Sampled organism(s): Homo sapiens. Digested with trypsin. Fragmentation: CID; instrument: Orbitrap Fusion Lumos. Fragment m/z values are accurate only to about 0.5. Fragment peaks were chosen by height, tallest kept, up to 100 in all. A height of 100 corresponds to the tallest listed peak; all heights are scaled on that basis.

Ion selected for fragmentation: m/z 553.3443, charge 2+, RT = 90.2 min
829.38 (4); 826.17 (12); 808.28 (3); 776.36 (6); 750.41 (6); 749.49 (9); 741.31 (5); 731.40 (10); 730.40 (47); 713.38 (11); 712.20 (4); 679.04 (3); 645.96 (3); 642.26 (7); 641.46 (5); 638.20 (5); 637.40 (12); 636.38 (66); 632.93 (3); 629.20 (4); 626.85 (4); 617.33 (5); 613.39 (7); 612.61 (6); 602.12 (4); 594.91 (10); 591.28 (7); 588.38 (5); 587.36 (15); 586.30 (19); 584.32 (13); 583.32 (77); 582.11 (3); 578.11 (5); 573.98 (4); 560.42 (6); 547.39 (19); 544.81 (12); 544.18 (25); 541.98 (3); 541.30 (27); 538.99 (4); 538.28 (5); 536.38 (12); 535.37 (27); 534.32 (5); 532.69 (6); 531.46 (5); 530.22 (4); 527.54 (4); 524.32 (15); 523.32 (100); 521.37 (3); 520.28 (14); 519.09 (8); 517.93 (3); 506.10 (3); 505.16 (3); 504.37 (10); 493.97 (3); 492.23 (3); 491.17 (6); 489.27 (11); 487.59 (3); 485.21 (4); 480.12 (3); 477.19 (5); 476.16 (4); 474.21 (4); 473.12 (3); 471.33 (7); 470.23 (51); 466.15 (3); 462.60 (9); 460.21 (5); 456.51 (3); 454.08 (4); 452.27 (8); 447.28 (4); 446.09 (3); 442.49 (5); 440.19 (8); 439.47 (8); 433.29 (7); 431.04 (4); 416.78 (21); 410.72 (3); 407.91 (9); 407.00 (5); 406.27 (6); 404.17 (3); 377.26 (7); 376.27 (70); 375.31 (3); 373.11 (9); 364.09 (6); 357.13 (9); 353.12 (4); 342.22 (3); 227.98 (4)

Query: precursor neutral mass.
Multiplying (m/z − 1.00728) by 2 gives a neutral mass of 1104.674 Da.

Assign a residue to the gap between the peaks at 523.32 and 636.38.
Delta = 113.06; match: leucine or isoleucine (L/I) (residue mass 113.08).

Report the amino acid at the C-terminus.
Lysine, i.e. K.

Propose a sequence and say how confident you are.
{"GAVEIIFK(+229.16)": "very high, 99%"}

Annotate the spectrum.
357.13  b4
376.27  y1
377.26  y1+i
452.27  b5-H2O
470.23  b5
471.33  b5+i
489.27  y6(2+)
523.32  y2
524.32  y2+i
544.18  precursor-H2O(2+)
583.32  b6
584.32  b6+i
636.38  y3
637.40  y3+i
730.40  b7
731.40  b7+i
749.49  y4

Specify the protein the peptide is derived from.
Propionyl-CoA carboxylase beta chain, mitochondrial (PCCB, P05166), residues 467 to 474.

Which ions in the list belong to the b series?
b4, b5, b6 and b7.

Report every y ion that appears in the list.
y1, y2, y3, y4 and y6.